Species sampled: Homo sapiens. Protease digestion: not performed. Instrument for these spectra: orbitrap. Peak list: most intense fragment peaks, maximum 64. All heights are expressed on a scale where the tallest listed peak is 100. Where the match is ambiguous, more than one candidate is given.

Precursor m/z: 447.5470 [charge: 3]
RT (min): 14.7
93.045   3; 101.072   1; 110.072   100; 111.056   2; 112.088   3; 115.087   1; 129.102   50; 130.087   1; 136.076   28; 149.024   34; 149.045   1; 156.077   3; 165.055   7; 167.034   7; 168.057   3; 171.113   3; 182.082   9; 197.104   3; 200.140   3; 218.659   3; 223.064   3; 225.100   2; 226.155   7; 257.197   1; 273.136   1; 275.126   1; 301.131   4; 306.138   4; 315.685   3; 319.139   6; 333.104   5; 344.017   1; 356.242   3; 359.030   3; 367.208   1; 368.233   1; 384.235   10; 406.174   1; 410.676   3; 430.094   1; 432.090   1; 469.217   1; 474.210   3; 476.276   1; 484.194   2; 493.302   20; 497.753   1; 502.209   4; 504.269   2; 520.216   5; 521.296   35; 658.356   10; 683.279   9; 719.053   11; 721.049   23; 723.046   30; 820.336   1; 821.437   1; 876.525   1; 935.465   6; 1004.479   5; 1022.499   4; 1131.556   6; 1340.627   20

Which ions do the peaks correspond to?
m/z 182.08: y1
m/z 319.14: y2
m/z 406.17: y3
m/z 520.22: y4
m/z 683.28: y5
m/z 820.34: y6
m/z 410.68: y6^2+
m/z 384.24: b3
m/z 521.30: b4
m/z 658.36: b5
m/z 935.47: b7
m/z 1022.50: b8
m/z 301.13: y2-H2O
m/z 502.21: y4-H2O
m/z 367.21: b3-NH3
m/z 504.27: b4-NH3
m/z 1004.48: b8-H2O
m/z 356.24: a3
m/z 493.30: a4
m/z 1340.63: precursor
m/z 197.10: internal-SH-CO
m/z 225.10: internal-SH
m/z 275.13: internal-HH
m/z 101.07: imm. Q
m/z 110.07: imm. H
m/z 112.09: imm. R-NH3
m/z 136.08: imm. Y

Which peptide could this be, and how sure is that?
RVQHHYNSHY
ID confidence: secure